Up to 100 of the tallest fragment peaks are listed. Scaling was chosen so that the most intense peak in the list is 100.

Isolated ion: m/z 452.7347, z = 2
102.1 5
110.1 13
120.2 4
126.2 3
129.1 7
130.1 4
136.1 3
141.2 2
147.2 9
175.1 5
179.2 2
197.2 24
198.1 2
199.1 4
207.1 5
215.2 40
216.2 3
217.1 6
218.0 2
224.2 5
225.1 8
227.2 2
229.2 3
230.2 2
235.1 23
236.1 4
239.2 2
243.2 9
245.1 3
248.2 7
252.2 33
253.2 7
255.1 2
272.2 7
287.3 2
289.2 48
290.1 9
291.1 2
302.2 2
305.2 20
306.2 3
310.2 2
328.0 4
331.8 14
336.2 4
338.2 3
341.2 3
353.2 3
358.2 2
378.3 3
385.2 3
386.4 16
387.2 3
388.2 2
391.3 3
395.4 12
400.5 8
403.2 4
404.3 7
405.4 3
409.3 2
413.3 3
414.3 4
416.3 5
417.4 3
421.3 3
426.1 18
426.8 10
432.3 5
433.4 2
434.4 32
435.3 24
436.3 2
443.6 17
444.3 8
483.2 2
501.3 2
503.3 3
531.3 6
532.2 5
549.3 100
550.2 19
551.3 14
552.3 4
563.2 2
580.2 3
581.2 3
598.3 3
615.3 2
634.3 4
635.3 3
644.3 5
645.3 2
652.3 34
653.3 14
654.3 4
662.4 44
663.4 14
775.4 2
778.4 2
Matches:
- ELLDEGTK [firm]
Modified residues: none
Elemental formula: C38H65N9O16
Share of listed intensity explained: 42%
Backbone bonds with an ion: 7 of 7
Protein's organism: Ruminiclostridium cellulolyticum
Measured neutral mass: 903.455 Da
Stretches of unproven order: none
Peaks accounted for:
y1 147.2
y2 248.2
y3 305.2
y4 434.4
y5 549.3
y6 662.4
y6^2+ 331.8
y7 775.4
b2 243.2
y1-18 129.1
y4-18 416.3
y5-18 531.3
y6-18 644.3
b2-18 225.1
b3-18 338.2
a1 102.1
a2 215.2
precursor-18^2+ 443.6
y5 M+1 550.2
y6 M+1 663.4

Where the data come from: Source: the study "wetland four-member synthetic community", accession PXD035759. Sample conditions: organism: Ruminiclostridium cellulolyticum + Desulfovibrio vulgaris + Methanospirillum hungatei + Methanosaeta concilii; strain: H10 + Hildenborough + JF-1 + GP6; material: cells (quad-culture cell pellet); medium: modified VM medium with 10 g/L cellulose. Digestion protease: trypsin. MS instrument: LTQ Orbitrap Elite | fragmentation: HCD. Expect fragment mass errors of up to 0.5 m/z.